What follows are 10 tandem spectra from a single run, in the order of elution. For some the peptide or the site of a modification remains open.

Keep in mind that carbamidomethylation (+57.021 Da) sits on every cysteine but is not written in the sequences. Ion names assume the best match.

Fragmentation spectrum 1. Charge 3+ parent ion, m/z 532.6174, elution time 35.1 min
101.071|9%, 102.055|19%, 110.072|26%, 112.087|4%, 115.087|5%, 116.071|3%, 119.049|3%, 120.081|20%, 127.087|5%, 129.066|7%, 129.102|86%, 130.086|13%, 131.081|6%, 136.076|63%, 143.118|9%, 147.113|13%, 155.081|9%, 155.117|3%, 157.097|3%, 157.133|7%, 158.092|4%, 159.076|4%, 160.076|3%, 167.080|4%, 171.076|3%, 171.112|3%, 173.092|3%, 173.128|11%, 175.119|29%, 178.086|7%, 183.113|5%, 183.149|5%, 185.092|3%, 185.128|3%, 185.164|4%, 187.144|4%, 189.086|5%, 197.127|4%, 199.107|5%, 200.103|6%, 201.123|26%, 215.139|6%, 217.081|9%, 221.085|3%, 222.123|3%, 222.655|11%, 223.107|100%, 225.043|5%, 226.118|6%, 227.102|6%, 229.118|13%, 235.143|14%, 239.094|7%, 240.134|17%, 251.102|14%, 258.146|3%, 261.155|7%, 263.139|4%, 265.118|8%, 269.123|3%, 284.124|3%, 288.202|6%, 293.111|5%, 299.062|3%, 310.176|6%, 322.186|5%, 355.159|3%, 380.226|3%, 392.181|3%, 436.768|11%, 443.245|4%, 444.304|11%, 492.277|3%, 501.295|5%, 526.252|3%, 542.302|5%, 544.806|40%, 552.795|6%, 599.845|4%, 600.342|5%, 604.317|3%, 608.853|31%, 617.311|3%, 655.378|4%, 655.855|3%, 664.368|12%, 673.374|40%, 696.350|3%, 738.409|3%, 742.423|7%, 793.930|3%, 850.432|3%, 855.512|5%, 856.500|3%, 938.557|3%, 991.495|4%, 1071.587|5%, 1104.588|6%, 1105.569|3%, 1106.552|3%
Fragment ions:
  175.119 y1 +R
  288.202 y2 +L
  444.304 y3 +R
  222.655 y3²⁺
  380.226 y6²⁺ +SLD
  436.768 y7²⁺ +L
  501.295 y8²⁺ +E
  544.806 y9²⁺ +S
  608.853 y10²⁺ +K
  673.374 y11²⁺ +E
  251.102 b2 +SY
  158.092 y1-NH3
  542.302 y4-NH3
  742.423 y6-NH3
  599.845 y10-H2O²⁺
  600.342 y10-NH3²⁺
  664.368 y11-H2O²⁺
  223.107 a2
  173.128 internal-LS-CO
  183.113 internal-LS-H2O
  189.086 internal-SE-CO
  201.123 internal-LS
  217.081 internal-SE
  229.118 internal-LD
  240.134 internal-EK-H2O
  258.146 internal-EK
  265.118 internal-YE-CO
  293.111 internal-YE
  102.055 imm E
  112.087 imm R-NH3
  136.076 imm Y
Interpretation: SYEKSELSLDRLR
Chance of being right: 0.99
Species: Homo sapiens

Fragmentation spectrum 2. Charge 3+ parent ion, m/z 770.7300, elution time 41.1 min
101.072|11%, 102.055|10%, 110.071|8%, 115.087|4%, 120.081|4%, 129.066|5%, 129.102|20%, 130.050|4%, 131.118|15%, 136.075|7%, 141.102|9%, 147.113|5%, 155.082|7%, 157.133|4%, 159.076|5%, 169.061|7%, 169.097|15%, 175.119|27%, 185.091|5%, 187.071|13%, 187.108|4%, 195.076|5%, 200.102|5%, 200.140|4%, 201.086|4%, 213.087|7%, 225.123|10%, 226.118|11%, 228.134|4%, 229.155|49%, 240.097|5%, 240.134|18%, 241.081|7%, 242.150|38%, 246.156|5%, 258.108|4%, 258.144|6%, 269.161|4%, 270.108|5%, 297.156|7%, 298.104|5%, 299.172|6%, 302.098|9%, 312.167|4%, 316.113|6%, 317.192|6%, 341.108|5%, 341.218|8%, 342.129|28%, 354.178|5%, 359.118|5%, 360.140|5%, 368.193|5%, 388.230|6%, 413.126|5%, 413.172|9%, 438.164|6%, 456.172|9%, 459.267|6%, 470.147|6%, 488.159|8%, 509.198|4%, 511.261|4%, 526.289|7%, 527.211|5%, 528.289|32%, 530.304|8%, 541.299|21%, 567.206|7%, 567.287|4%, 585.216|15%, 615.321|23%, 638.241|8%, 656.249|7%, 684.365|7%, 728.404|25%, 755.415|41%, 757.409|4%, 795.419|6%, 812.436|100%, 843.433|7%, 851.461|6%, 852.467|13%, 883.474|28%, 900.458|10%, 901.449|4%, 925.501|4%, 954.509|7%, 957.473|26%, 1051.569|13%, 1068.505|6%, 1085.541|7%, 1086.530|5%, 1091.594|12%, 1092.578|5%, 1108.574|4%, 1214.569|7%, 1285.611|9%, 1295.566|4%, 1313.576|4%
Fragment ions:
  175.119 y1 +R
  528.289 y5
  615.321 y6 +S
  728.404 y7 +L
  843.433 y8 +D
  900.458 y9 +G
  957.473 y10 +G
  1085.541 y11 +Q
  1214.569 y12 +E
  1285.611 y13 +A
  242.150 b2 +IQ
  341.218 b3 +V
  541.299 b5 +AQ[Deamidated]
  511.261 y5-NH3
  1068.505 y11-NH3
  225.123 b2-NH3
  240.134 internal-PAA
  299.172 internal-QVA
  354.178 internal-PAAN
  101.072 imm Q
  102.055 imm E
Interpretation: IQVAQ[Deamidated]EKQVAEQGGDLSPAANR
Chance of being right: 0.55
Competing matches: IQVAQEKQVAEQGGDLSPAANR via the M+1 peak (confidence 0.30); IQVAQEKQ[Deamidated]VAEQGGDLSPAANR (confidence 0.10)
Species: Homo sapiens

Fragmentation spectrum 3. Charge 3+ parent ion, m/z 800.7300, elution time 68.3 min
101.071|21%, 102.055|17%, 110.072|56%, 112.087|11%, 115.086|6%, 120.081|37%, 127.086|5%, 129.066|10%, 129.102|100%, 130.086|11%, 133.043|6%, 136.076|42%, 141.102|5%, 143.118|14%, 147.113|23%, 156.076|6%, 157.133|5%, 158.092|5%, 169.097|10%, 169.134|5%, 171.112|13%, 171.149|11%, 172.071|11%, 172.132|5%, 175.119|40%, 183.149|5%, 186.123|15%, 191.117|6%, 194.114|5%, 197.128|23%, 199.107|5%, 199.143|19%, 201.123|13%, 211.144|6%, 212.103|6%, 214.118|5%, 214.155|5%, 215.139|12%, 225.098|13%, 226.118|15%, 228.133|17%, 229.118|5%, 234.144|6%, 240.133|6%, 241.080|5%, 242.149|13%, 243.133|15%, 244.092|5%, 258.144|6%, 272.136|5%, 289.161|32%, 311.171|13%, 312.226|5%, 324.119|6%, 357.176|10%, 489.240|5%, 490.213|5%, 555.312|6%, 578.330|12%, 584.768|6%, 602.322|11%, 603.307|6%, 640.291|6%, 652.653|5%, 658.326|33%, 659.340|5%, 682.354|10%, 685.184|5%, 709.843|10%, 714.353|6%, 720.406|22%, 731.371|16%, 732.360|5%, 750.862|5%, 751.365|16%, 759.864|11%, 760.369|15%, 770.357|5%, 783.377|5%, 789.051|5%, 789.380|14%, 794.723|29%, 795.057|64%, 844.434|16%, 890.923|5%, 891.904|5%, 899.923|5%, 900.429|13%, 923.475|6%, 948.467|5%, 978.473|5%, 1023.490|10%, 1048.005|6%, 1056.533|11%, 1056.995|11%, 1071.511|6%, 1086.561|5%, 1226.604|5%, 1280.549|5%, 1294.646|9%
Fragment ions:
  175.119 y1 +R
  289.161 y2 +N
  489.240 y4 +AE
  602.322 y5 +L
  731.371 y6 +E
  1086.561 y9 +LEL
  242.149 b2 +QL
  357.176 b6²⁺
  714.353 b12²⁺
  899.923 b15²⁺ +ELE
  1056.533 b18²⁺ +LAE
  158.092 y1-NH3
  272.136 y2-NH3
  978.473 y16-NH3²⁺
  1071.511 y18-NH3²⁺
  783.377 b7-NH3
  584.768 b10-NH3²⁺
  770.357 b13-NH3²⁺
  890.923 b15-H2O²⁺
  1048.005 b18-NH3²⁺
  101.071 a1
  214.155 a2
  794.723 precursor-H2O³⁺
  795.057 precursor-NH3³⁺
  102.055 imm E
  112.087 imm R-NH3
Interpretation: QLADERSNRDELELELAENR
Chance of being right: 0.90
Species: Homo sapiens

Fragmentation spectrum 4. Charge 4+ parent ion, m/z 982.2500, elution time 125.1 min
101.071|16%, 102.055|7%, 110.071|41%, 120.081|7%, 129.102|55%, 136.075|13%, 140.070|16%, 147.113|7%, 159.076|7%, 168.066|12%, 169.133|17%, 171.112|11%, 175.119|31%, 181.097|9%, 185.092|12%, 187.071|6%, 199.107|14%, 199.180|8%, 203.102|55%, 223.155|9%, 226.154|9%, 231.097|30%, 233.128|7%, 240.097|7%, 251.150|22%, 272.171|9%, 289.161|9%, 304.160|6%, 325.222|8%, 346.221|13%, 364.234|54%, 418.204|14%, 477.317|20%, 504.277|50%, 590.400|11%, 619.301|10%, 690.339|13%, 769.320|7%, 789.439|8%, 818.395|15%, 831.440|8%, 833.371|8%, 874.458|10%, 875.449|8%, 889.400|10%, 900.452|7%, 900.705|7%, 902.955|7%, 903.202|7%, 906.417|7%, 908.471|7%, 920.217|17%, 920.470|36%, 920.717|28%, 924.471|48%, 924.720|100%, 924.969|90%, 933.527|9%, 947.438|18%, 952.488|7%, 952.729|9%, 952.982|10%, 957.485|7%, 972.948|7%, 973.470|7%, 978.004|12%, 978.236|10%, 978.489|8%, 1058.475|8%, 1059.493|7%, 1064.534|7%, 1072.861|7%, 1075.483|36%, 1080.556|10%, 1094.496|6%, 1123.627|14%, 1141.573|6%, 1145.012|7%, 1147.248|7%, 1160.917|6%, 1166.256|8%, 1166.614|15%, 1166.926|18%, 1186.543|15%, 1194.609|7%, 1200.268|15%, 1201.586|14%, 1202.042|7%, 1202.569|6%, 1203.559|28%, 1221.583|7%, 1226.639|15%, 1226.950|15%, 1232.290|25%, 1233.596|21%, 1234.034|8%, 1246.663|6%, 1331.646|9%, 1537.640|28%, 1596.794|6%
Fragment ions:
  175.119 y1 +R
  304.160 y2 +E
  504.277 y4 +SL
  619.301 y5 +D
  690.339 y6 +A
  818.395 y7 +Q
  947.438 y8 +E
  1075.483 y9 +Q
  1203.559 y10 +Q
  1331.646 y11 +K
  1059.493 y17²⁺
  1147.248 y29³⁺
  1166.256 y30³⁺ +G
  1232.290 y32³⁺ +PT
  924.471 y32⁴⁺
  231.097 b2 +TE
  1058.475 y9-NH3
  831.440 b16-H2O²⁺
  203.102 a2
  101.071 imm Q
  102.055 imm E
  924.720 y32⁴⁺ M+1
  924.969 y32⁴⁺ M+2
Interpretation: TEPTGPKLEALRAEVSKLEQQCQKQQEQADSLER via the M+1 peak
Chance of being right: 0.90
Species: Homo sapiens

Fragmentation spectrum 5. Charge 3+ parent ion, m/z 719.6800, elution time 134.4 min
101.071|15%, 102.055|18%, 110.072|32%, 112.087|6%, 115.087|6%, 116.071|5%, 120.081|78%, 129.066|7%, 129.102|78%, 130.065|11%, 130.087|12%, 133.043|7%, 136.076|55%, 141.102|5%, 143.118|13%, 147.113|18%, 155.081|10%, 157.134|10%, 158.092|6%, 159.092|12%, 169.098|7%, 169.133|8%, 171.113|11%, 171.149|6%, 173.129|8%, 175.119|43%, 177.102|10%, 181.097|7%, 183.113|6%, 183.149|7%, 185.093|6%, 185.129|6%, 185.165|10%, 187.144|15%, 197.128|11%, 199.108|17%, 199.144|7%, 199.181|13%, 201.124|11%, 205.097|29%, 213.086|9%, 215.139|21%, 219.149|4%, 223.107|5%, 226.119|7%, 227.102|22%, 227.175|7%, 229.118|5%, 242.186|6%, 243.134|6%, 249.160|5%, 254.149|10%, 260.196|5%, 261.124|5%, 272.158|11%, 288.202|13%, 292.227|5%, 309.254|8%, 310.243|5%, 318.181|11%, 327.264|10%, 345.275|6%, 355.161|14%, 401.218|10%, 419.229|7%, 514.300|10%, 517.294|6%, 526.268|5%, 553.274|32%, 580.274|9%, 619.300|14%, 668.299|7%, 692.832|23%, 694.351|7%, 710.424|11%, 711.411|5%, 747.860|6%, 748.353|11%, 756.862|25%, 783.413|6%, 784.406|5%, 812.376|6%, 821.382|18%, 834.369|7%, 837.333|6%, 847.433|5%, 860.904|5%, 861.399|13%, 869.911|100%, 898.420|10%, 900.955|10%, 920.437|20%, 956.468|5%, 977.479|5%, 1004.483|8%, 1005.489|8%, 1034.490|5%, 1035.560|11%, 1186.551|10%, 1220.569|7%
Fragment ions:
  175.119 y1 +R
  553.274 y4 +SYQ
  668.299 y5 +D
  526.268 y8²⁺ +NLR
  619.300 y10²⁺ +GE
  692.832 y11²⁺ +F
  756.862 y12²⁺ +Q
  821.382 y13²⁺ +E
  869.911 y14²⁺ +P
  1005.489 y17²⁺ +GLT
  205.097 b2 +FG
  318.181 b3 +L
  419.229 b4 +T
  977.479 b9
  1220.569 b11 +EN
  158.092 y1-NH3
  747.860 y12-H2O²⁺
  748.353 y12-NH3²⁺
  812.376 y13-H2O²⁺
  860.904 y14-H2O²⁺
  861.399 y14-NH3²⁺
  401.218 b4-H2O
  177.102 a2
  143.118 internal-GL-CO
  171.113 internal-GL
  181.097 internal-TP-H2O
  187.144 internal-LT-CO
  197.128 internal-LT-H2O
  199.108 internal-TP
  215.139 internal-LT
  227.102 internal-PE
  355.161 internal-PEQ
  101.071 imm Q
  102.055 imm E
  112.087 imm R-NH3
  120.081 imm F
  136.076 imm Y
Interpretation: FGLTPEQFGENLRDSYQR
Chance of being right: 0.90
Species: Homo sapiens

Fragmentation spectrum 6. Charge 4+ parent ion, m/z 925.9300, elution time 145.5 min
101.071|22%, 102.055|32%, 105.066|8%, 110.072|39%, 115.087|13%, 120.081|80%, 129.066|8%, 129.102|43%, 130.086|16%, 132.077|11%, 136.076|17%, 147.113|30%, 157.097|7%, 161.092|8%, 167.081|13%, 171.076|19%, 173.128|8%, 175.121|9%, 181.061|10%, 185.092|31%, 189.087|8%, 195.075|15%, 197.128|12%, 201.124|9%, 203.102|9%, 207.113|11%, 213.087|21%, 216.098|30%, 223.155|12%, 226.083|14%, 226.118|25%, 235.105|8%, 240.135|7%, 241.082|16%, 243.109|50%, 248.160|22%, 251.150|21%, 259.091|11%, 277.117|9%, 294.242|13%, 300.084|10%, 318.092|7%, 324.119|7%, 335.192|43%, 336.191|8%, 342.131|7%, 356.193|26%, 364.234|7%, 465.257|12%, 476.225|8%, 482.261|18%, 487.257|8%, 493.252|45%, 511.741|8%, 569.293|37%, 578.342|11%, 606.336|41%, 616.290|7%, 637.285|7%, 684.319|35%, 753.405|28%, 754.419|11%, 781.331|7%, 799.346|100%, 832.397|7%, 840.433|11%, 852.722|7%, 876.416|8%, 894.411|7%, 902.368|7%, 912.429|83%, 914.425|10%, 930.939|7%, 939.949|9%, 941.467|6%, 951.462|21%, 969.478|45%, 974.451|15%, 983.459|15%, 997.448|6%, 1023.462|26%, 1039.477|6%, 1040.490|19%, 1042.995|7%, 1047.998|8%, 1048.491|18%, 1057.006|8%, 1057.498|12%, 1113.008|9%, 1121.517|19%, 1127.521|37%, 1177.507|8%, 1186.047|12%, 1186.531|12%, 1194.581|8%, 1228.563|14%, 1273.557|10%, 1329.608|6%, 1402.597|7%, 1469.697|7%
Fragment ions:
  147.113 y1 +K
  248.160 y2 +T
  335.192 y3 +S
  482.261 y4 +F
  569.293 y5 +S
  684.319 y6 +D
  799.346 y7 +D
  912.429 y8 +I
  1040.490 y9 +Q
  1127.521 y10 +S
  1228.563 y11 +T
  1329.608 y12 +T
  243.109 b2 +NQ
  356.193 b3 +I
  493.252 b4 +H
  606.336 b5 +L
  753.405 b6 +F
  840.433 b7 +S
  969.478 b8 +E
  1194.581 b10 +PQ
  832.397 b14²⁺
  939.949 b16²⁺ +SQ
  983.459 b17²⁺ +S
  1057.006 b18²⁺ +F
  1121.517 b19²⁺ +E
  1186.047 b20²⁺ +E
  129.102 y1-H2O
  130.086 y1-NH3
  781.331 y7-H2O
  894.411 y8-H2O
  1023.462 y9-NH3
  511.741 y9-H2O²⁺
  226.083 b2-NH3
  476.225 b4-NH3
  951.462 b8-H2O
  930.939 b16-H2O²⁺
  974.451 b17-H2O²⁺
  1047.998 b18-H2O²⁺
  1048.491 b18-NH3²⁺
  1113.008 b19-NH3²⁺
  465.257 a4
  578.342 a5
  161.092 internal-TS-CO
  171.076 internal-TS-H2O
  185.092 internal-TT-H2O
  189.087 internal-TS
  203.102 internal-TT
  207.113 internal-FS-CO
  216.098 internal-SQ
  223.155 internal-IH-CO
  226.118 internal-PQ
  235.105 internal-FS
  241.082 internal-EE-H2O
  251.150 internal-IH
  259.091 internal-EE
  277.117 internal-FE
  300.084 internal-DDS-H2O
  318.092 internal-DDS
  364.234 internal-IHL
  101.071 imm Q
  102.055 imm E
  110.072 imm H
  120.081 imm F
Interpretation: NQIHLFSEPQFQGHSQSFEETTSQIDDSFSTK via the M+1 peak
Chance of being right: 0.90
Species: Homo sapiens

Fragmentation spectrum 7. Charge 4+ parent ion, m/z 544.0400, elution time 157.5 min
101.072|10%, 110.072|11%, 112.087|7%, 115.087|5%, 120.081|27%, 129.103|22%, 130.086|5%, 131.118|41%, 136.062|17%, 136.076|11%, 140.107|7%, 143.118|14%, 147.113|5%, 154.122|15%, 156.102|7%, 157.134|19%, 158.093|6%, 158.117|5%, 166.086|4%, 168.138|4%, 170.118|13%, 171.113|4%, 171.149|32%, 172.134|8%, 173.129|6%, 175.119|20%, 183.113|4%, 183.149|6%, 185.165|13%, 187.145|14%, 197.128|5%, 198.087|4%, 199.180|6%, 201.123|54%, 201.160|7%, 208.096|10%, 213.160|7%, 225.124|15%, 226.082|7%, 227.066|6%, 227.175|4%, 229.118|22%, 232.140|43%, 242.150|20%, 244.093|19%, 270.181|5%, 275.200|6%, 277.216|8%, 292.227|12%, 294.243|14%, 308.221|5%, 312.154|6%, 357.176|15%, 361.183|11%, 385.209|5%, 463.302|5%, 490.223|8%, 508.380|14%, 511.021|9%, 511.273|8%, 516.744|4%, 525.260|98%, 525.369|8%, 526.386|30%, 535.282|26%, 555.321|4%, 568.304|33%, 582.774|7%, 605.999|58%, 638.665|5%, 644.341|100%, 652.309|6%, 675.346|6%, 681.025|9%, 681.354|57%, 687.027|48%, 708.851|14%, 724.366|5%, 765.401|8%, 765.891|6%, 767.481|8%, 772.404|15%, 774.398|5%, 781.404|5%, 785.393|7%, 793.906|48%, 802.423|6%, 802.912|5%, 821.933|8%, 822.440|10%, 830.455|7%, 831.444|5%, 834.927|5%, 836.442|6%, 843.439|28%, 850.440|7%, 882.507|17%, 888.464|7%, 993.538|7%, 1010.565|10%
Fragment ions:
  175.119 y1 +R
  232.140 y2 +G
  361.183 y3 +E
  490.223 y4 +E
  525.260 y9²⁺
  582.774 y10²⁺ +D
  802.423 y14²⁺
  535.282 y14³⁺
  568.304 y15³⁺ +V
  605.999 y16³⁺ +I
  644.341 y17³⁺ +D
  687.027 y18³⁺ +Q
  242.150 b2 +IQ
  357.176 b3 +D
  158.093 y1-NH3
  516.744 y9-NH3²⁺
  652.309 y11-NH3²⁺
  708.851 y12-NH3²⁺
  765.401 y13-NH3²⁺
  793.906 y14-NH3²⁺
  843.439 y15-NH3²⁺
  225.124 b2-NH3
  143.118 internal-GI-CO
  171.113 internal-GI
  185.165 internal-IV-CO
  199.180 internal-IL-CO
  201.123 internal-DI-CO
  213.160 internal-IV
  227.175 internal-IL
  229.118 internal-DI
  244.093 internal-QD
  270.181 internal-IVG
  385.209 internal-DIVG
  101.072 imm Q
  112.087 imm R-NH3
  120.081 imm F
Interpretation: IQDIVGILRDFGAQREEGR via the M+1 peak
Chance of being right: 0.60
Competing matches: IQDIVGILRDFGAQ[Deamidated]REEGR (confidence 0.25)
Species: Homo sapiens

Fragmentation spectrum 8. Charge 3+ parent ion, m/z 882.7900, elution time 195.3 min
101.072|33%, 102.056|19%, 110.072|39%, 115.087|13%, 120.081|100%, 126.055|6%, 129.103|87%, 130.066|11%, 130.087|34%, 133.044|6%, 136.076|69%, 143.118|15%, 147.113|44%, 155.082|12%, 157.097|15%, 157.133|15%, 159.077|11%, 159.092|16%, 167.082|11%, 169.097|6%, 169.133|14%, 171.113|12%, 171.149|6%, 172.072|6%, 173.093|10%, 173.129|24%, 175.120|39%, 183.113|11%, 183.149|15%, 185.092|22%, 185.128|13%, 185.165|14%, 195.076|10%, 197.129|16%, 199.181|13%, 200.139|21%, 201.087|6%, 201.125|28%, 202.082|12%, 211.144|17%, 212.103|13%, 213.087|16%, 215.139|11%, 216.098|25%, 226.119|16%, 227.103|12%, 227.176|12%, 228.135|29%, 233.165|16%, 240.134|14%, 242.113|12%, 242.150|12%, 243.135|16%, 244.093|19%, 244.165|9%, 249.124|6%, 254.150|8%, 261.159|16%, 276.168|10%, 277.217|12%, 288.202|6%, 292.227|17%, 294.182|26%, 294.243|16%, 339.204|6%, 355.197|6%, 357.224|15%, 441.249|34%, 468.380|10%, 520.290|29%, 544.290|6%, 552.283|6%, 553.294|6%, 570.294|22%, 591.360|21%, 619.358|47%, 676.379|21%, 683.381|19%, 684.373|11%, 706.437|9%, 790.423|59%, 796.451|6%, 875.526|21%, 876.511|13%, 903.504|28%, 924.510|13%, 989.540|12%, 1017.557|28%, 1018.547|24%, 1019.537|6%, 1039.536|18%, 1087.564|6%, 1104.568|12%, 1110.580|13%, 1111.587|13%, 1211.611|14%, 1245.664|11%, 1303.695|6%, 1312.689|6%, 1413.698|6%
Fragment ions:
  147.113 y1 +K
  294.182 y2 +F
  441.249 y3 +F
  570.294 y4 +E
  683.381 y5 +L
  796.451 y6 +L
  924.510 y7 +Q
  1039.536 y8 +D
  1110.580 y9 +A
  1211.611 y10 +T
  1312.689 y11 +T
  357.224 b3 +RTV
  520.290 b4 +Y
  619.358 b5 +V
  676.379 b6 +G
  790.423 b7 +N
  903.504 b8 +L
  1017.557 b9 +N
  1104.568 b10 +S
  129.103 y1-H2O
  130.087 y1-NH3
  552.283 y4-H2O
  1087.564 b10-NH3
  544.290 b10-NH3²⁺
  591.360 a5
  101.072 imm Q
  102.056 imm E
  120.081 imm F
  136.076 imm Y
  1111.587 y9 M+1
Interpretation: RTVYVGNLNSQTTTADQLLEFFK via the M+1 peak
Chance of being right: 0.85
Species: Homo sapiens

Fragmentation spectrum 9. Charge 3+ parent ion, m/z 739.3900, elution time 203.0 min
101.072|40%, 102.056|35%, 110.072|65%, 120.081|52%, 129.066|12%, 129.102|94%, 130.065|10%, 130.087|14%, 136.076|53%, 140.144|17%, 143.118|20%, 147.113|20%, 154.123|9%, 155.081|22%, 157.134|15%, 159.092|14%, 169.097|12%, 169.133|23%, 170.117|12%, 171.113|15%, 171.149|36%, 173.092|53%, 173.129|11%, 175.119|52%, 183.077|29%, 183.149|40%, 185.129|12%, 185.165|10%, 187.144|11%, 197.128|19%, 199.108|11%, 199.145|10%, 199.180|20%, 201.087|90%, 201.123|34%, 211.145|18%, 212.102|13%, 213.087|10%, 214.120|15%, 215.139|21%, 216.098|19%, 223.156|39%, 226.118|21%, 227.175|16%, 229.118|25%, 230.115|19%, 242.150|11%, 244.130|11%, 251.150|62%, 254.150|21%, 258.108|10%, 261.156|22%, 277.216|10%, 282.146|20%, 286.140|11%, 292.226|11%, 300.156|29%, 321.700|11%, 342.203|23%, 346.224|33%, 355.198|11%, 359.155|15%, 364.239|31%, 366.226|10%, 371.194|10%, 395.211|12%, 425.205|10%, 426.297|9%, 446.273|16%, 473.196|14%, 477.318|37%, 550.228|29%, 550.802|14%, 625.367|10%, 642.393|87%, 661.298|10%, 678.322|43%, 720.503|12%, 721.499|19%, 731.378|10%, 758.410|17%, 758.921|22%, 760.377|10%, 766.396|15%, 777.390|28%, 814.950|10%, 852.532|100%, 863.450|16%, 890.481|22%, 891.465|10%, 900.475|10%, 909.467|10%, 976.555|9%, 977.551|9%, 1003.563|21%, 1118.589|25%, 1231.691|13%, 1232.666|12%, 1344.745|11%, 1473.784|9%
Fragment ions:
  147.113 y1 +K
  261.156 y2 +N
  550.228 y4 +CE
  678.322 y5 +K
  777.390 y6 +V
  890.481 y7 +L
  1003.563 y8 +L
  1118.589 y9 +D
  1231.691 y10 +L
  1344.745 y11 +L
  1473.784 y12 +E
  909.467 y15²⁺ +N[Deamidated]TQ
  201.087 b2 +EA
  300.156 b3 +V
  129.102 y1-H2O
  130.087 y1-NH3
  244.130 y2-NH3
  661.298 y5-NH3
  760.377 y6-NH3
  550.802 y9-H2O²⁺
  900.475 y15-H2O²⁺
  183.077 b2-H2O
  282.146 b3-H2O
  102.056 a1
  173.092 a2
  342.203 internal-LLD
  359.155 internal-TQE
  371.194 internal-QEL
  101.072 imm Q
Interpretation: EAVVN[Deamidated]TQELLDLLVKCENK
Chance of being right: 0.70
Competing matches: EAVVNTQ[Deamidated]ELLDLLVKCENK (confidence 0.25)
Species: Homo sapiens

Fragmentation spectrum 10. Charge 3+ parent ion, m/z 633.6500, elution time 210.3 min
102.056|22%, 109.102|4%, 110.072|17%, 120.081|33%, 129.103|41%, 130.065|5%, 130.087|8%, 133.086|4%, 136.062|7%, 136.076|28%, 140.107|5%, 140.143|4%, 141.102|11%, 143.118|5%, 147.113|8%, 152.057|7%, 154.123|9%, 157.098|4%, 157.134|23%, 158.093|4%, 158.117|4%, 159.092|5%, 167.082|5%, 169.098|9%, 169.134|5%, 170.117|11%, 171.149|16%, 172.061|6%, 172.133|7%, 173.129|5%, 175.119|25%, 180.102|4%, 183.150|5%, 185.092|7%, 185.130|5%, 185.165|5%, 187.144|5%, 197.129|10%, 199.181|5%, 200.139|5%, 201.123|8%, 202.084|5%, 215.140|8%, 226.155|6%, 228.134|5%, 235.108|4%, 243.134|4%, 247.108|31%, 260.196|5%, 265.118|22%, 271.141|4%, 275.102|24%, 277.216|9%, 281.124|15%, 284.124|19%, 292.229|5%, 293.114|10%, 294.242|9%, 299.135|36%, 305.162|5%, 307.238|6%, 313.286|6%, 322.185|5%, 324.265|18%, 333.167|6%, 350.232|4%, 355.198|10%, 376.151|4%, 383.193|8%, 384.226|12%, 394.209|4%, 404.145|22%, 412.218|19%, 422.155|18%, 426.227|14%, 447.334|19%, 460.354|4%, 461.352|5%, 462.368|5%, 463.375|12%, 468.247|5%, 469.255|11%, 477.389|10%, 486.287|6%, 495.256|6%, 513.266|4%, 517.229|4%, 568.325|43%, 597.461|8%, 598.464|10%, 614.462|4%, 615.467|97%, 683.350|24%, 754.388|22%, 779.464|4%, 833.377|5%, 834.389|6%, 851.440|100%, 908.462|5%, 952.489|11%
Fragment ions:
  175.119 y1 +R
  322.185 y2 +F
  469.255 y3 +F
  568.325 y4 +V
  683.350 y5 +D
  754.388 y6 +A
  851.440 y7 +P
  426.227 y7²⁺
  952.489 y8 +T
  293.114 b2 +EY
  422.155 b3 +E
  833.377 b7
  158.093 y1-NH3
  305.162 y2-NH3
  275.102 b2-H2O
  404.145 b3-H2O
  517.229 b4-H2O
  102.056 a1
  265.118 a2
  281.124 internal-PSN-H2O
  284.124 internal-PAD
  299.135 internal-PSN
  383.193 internal-PADV
  412.218 internal-IPSN
  513.266 internal-PSNLT
  120.081 imm F
  136.076 imm Y
Interpretation: EYEIPSNLTPADVFFR via the M+1 peak
Chance of being right: 0.90
Species: Homo sapiens

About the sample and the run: Biological source: Homo sapiens. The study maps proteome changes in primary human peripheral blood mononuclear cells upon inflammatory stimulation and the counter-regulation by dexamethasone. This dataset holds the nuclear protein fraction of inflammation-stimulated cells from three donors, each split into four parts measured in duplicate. Protease: trypsin. Fragmentation used: HCD.